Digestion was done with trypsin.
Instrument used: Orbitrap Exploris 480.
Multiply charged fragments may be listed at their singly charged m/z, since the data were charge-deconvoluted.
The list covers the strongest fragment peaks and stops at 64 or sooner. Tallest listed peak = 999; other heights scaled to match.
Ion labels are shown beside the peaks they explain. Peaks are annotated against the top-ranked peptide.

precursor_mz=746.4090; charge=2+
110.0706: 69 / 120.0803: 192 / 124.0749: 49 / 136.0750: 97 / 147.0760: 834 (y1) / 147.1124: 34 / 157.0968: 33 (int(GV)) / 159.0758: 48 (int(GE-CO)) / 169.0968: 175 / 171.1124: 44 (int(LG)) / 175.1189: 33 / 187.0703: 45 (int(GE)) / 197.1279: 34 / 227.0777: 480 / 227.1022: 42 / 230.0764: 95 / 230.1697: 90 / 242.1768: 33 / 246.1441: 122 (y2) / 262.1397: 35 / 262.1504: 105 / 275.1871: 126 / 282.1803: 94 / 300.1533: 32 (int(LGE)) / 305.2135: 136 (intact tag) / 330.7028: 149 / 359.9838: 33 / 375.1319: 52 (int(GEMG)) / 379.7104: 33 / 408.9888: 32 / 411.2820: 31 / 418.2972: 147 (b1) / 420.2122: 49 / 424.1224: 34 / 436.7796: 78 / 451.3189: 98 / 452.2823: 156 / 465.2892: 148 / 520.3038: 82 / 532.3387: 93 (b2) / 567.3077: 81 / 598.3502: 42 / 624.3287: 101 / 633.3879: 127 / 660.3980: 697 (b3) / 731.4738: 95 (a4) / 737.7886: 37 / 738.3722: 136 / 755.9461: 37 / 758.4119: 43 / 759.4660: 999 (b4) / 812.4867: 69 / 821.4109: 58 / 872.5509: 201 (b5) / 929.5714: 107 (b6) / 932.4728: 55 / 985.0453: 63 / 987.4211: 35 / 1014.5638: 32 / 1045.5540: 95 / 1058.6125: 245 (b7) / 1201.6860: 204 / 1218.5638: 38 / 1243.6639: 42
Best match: [TMTpro]-LNQVLGEMGVQ (confidence 0.99)
Mods: a TMTpro tag on the N-terminus; Calculated mass: 1490.8088 Da; Cleavages seen: 9 of 10; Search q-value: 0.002; Neutral mass: 1490.803 Da; Stretches of unproven order: M8-G9